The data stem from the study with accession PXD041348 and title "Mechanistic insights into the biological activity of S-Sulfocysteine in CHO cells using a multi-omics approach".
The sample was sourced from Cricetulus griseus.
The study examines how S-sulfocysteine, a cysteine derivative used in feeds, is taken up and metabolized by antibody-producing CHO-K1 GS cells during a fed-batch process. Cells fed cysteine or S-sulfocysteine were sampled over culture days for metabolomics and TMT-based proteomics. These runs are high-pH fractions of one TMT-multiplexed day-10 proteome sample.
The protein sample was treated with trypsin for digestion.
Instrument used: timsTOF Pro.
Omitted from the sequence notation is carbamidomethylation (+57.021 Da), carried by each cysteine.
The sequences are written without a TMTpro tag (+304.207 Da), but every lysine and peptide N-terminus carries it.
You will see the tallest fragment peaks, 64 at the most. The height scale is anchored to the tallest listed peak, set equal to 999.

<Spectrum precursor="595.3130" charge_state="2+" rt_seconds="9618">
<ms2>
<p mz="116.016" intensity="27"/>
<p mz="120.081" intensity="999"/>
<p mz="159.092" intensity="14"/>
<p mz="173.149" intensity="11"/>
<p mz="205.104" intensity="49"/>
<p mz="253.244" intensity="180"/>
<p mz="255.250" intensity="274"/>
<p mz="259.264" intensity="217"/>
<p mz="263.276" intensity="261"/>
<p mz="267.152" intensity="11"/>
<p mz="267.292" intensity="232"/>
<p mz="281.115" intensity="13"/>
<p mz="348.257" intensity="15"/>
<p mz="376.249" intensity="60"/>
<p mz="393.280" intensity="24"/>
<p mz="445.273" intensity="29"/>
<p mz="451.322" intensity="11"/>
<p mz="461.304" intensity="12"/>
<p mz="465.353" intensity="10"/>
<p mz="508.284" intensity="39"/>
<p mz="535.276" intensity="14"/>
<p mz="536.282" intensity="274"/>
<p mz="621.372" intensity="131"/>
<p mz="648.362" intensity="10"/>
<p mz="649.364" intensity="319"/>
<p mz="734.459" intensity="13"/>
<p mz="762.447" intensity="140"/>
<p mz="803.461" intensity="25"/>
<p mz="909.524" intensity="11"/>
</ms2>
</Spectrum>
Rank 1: ACLIFFD 95%
Calculated mass: 1188.6174 Da | Cleavages seen: 5 of 6 | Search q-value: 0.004 | Neutral mass: 1188.611 Da | Cleavage: one end was not made by the enzyme | Stretches of unproven order: F6-D7
Peak labels: y_2 +FD = 281.115, b_1 +A = 376.249, b_2 +C = 536.282, b_3 +L = 649.364, b_4 +I = 762.447, b_5 +F = 909.524, a_1 = 348.257, a_2 = 508.284, a_3 = 621.372, a_4 = 734.459, immonium F = 120.081